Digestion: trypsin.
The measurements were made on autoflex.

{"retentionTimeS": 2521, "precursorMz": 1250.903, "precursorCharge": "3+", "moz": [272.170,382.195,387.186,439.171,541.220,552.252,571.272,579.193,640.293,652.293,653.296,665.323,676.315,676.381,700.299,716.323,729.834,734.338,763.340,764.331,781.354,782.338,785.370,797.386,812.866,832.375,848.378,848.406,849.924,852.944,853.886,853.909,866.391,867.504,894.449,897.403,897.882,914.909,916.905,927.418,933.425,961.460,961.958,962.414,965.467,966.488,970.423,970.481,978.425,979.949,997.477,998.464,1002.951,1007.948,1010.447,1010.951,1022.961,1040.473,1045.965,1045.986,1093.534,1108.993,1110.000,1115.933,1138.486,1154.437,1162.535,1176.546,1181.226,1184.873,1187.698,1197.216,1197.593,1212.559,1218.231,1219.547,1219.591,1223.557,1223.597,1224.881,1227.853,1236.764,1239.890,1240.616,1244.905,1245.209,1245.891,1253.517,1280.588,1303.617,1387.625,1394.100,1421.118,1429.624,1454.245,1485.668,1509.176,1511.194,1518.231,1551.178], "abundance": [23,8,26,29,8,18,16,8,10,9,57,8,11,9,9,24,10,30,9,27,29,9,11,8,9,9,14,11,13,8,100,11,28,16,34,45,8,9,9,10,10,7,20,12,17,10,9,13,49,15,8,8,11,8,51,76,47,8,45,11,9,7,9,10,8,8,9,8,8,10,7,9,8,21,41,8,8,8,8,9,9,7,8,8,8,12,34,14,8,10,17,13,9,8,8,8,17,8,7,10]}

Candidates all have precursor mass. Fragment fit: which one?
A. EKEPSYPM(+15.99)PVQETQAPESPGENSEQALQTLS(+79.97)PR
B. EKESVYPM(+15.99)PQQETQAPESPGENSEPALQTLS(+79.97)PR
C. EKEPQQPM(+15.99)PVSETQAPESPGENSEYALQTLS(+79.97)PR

A. Matches (b and y ions) = 23 for A, 10 for B and 12 for C.

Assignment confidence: 0.99
Fragment matches: [(853.886, "y15++"), (1010.951, "y18++ M+1"), (653.296, "y5"), (1010.447, "y18++"), (978.425, "b8"), (1022.961, "b18++"), (897.403, "y16++"), (1045.965, "y19++"), (1218.231, "precursor-H3PO4+++"), (894.449, "y7"), (734.338, "b6"), (439.171, "y3"), (781.354, "y6"), (866.391, "b15++"), (764.331, "y6-NH3"), (387.186, "b3"), (716.323, "b12++"), (272.170, "y2"), (552.252, "y4"), (1509.176, "y27++"), (965.467, "y8"), (867.504, "y8-H3PO4"), (571.272, "b5"), (1245.209, "precursor-NH3+++"), (848.406, "y16-H3PO4++"), (970.423, "b17-H2O++"), (1093.534, "y9"), (914.909, "b16++"), (1110.000, "y20++"), (763.340, "y6-H2O"), (1485.668, "b27++"), (1244.905, "precursor-H2O+++"), (961.460, "y18-H3PO4++")]